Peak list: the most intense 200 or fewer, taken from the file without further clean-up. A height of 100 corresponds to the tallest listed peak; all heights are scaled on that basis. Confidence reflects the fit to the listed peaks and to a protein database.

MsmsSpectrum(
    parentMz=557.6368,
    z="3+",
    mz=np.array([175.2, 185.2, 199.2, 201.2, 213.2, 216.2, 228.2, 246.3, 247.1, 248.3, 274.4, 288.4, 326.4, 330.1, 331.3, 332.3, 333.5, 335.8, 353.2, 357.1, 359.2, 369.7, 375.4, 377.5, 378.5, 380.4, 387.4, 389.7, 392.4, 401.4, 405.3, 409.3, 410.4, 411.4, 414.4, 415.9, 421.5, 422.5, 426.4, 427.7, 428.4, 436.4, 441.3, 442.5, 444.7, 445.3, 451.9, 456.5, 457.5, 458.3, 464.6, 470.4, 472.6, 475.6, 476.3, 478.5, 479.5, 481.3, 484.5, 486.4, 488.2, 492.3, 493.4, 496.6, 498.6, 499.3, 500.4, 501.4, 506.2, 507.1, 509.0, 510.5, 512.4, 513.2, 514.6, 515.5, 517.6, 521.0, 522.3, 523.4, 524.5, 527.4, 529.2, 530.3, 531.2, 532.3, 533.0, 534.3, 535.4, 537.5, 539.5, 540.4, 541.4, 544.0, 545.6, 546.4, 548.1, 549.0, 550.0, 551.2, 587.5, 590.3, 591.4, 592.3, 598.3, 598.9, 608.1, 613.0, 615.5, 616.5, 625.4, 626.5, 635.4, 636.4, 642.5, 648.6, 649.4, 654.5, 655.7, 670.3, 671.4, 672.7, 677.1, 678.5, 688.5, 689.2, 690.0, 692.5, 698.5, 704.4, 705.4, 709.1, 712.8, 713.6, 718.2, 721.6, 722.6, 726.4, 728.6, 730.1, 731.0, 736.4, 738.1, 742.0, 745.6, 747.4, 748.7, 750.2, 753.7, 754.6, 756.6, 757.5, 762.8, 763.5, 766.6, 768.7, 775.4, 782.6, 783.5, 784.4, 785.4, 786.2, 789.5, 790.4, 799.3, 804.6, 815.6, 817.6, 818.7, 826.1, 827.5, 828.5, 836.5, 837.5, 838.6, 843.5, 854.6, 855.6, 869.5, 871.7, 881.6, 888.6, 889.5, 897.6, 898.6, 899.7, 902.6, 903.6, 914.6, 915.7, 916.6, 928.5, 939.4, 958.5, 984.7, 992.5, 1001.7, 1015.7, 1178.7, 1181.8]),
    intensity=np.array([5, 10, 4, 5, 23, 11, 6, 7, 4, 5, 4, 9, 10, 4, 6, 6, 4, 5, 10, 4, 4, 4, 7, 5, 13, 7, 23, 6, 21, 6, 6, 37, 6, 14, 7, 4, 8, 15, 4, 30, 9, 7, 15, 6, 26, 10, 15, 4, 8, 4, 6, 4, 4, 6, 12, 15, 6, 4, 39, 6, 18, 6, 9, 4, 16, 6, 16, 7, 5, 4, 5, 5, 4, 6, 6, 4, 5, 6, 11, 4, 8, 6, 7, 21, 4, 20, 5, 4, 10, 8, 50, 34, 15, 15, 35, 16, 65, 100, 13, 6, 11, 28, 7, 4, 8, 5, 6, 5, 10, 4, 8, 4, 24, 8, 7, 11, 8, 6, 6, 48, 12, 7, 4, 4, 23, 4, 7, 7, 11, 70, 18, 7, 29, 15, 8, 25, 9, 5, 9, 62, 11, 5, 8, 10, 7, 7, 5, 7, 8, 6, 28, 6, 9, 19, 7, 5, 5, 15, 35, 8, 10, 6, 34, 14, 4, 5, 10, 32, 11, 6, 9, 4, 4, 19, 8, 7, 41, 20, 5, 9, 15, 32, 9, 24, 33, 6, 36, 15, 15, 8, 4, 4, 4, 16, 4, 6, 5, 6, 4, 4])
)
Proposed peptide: LVLDNDIALNNDITK
Chance of being right: 0.99
Modified residues: none
Molecular formula: C72H123N19O26
Mass error: -0.1 ppm
Explained intensity: 24%
Bond coverage: 9 of 14
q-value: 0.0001
Measured neutral mass: 1669.889 Da
Annotated peaks: 248.3 [y2 +TK]; 476.3 [y4 +DI]; 704.4 [y6 +NN]; 817.6 [y7 +L]; 409.3 [y7 2+]; 888.6 [y8 +A]; 1001.7 [y9 +I]; 730.1 [y13 2+]; 213.2 [b2 +LV]; 326.4 [b3 +L]; 441.3 [b4 +D]; 670.3 [b6 +ND]; 783.5 [b7 +I]; 392.4 [b7 2+]; 854.6 [b8 +A]; 484.5 [b9 2+ +L]; 185.2 [a2]; 442.5 [b4 isotope]; 671.4 [b6 isotope]; 705.4 [y6 isotope]; 784.4 [b7 isotope]; 818.7 [y7 isotope]; 855.6 [b8 isotope]; 889.5 [y8 isotope]

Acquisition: Organisms in this study: Bathymodiolus thermophilus and Bathymodiolus azoricus. Sample details: material: gill tissue. Digestion was done with trypsin. Fragments were measured at unit resolution, so match them within 0.5 m/z.